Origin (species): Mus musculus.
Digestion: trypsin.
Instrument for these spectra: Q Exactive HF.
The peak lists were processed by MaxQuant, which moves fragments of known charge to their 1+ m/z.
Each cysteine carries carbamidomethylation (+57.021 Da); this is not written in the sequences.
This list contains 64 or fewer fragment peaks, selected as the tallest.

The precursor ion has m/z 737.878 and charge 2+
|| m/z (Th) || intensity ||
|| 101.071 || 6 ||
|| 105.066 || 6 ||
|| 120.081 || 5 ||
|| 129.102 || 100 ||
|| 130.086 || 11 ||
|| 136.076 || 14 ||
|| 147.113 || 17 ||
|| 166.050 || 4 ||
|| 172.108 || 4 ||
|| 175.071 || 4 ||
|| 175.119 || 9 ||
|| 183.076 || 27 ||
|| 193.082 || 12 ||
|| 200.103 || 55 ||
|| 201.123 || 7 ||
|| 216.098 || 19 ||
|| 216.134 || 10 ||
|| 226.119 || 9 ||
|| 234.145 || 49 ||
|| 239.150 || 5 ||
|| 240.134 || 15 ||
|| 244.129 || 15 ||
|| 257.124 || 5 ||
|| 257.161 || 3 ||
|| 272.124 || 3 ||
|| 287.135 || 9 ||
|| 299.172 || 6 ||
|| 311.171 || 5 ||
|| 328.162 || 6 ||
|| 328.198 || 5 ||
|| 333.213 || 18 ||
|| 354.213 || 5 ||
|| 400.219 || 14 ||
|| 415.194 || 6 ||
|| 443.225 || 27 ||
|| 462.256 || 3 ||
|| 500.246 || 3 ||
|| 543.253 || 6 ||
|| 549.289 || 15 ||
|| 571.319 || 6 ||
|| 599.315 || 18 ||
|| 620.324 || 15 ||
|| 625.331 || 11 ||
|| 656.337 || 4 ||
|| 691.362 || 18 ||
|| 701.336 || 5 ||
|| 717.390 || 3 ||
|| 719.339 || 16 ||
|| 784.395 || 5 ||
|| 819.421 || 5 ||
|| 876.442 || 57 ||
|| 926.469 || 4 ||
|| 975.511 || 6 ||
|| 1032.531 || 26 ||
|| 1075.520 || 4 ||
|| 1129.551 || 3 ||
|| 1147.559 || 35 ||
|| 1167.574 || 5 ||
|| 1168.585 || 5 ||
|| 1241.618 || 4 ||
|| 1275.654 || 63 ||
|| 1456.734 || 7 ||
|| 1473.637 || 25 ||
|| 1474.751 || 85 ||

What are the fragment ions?
147.113,y1
234.145,y2
333.213,y3
462.256,y4
549.289,y5
620.324,y6
691.362,y7
819.421,y8
876.442,y9
975.511,y10
1032.531,y11
1147.559,y12
1275.654,y13
200.103,b2
328.198,b3
443.225,b4
500.246,b5
599.315,b6
656.337,b7
784.395,b8
926.469,b10
1241.618,b13
129.102,y1-H2O
130.086,y1-NH3
216.134,y2-H2O
1129.551,y12-H2O
183.076,b2-NH3
311.171,b3-NH3
172.108,a2
571.319,a6
1474.751,precursor
244.129,int KD
257.124,int GQA
257.161,int QK
272.124,int DGV
328.162,int GQAA
400.219,int KDGV
101.071,immonium Q

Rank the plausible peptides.
AQKDGVGQAASEVSK
Reliability: secure